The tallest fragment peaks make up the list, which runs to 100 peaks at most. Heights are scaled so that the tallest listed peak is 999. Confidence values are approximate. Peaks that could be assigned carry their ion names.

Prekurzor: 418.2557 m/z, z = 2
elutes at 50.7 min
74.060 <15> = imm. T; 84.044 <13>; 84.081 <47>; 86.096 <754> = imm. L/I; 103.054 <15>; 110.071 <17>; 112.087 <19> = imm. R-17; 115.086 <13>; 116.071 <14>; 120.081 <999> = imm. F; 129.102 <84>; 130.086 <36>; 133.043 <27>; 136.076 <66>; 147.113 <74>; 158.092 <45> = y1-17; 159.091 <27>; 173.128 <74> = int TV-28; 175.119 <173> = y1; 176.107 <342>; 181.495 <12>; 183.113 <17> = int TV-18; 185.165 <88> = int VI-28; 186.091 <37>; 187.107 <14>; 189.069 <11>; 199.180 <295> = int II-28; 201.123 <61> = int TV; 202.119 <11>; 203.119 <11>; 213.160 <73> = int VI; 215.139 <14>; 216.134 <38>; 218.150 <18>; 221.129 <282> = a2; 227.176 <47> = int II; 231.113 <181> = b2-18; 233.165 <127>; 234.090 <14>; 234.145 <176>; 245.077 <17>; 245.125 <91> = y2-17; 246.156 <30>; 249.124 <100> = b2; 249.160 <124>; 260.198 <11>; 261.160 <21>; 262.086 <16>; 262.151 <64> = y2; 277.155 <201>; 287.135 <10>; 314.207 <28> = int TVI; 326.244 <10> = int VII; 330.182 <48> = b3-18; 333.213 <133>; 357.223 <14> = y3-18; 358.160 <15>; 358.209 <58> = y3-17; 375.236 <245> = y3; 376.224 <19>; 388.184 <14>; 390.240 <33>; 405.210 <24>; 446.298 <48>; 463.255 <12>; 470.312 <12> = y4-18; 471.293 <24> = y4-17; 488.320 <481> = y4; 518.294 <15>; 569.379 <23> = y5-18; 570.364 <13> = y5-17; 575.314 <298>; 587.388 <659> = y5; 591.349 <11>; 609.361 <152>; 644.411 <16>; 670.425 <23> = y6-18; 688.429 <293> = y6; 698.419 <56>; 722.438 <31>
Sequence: FTVIISR
ID confidence: 0.50
Close rivals: FTVILSR, probability 0.50
Neutral mass: 834.497 Da

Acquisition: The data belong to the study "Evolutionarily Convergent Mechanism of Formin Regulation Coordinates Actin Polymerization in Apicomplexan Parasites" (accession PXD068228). The material is from Toxoplasma gondii ME49. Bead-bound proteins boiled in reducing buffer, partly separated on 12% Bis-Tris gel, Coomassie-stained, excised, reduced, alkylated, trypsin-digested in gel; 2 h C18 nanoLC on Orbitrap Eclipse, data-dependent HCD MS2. Recorded for this sample: strain: ME49; extract: in-gel tryptic digest. Proteolysis: trypsin. Mass spectrometer: Orbitrap Eclipse.